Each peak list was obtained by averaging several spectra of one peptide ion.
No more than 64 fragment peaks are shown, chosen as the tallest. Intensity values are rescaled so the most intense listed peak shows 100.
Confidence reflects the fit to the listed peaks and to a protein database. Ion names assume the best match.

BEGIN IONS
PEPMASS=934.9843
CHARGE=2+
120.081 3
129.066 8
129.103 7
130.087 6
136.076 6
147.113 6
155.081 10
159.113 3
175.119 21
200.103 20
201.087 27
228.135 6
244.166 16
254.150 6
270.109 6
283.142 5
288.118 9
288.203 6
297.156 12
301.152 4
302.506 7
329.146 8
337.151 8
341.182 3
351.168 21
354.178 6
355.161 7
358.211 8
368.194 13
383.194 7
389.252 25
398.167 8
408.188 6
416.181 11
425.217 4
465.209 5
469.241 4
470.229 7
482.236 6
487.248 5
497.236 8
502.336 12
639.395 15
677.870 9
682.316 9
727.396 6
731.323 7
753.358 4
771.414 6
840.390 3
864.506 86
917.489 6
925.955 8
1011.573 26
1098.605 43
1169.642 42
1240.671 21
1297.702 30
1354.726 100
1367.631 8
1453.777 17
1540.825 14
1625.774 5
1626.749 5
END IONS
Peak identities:
  175.12 y(1)+ +R
  288.20 y(2)+ +L
  389.25 y(3)+ +T
  502.34 y(4)+ +I
  639.40 y(5)+ +H
  864.51 y(7)+ +PQ
  1011.57 y(8)+ +F
  1098.61 y(9)+ +S
  1169.64 y(10)+ +A
  1240.67 y(11)+ +A
  1297.70 y(12)+ +G
  1354.73 y(13)+ +G
  677.87 y(13)++
  727.40 y(14)++ +V
  1540.83 y(15)+ +S
  129.07 b(2)+ +GA
  200.10 b(3)+ +A
  329.15 b(4)+ +E
  416.18 b(5)+ +S
  1367.63 b(15)+
  398.17 b(5)-H2O+
  497.24 b(6)-H2O+
  682.32 b(9)-H2O+
  753.36 b(10)-H2O+
  840.39 b(11)-H2O+
  301.15 a(4)+
  201.09 internal AE
  270.11 internal AES-H2O
  288.12 internal AES
  120.08 imm F
Rank 1: GAAESVGGAASFPQHITLR (confidence 0.99)
Mods: none
Molecular formula: C81H129N25O26
Calculated monoisotopic mass: 1867.9541 Da
Intensity explained: 70%
Species: Escherichia coli
Order taken from the database: G1-A2, P13-Q14

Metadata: The biological material was derived from Escherichia coli. Spectra were acquired by HCD fragmentation.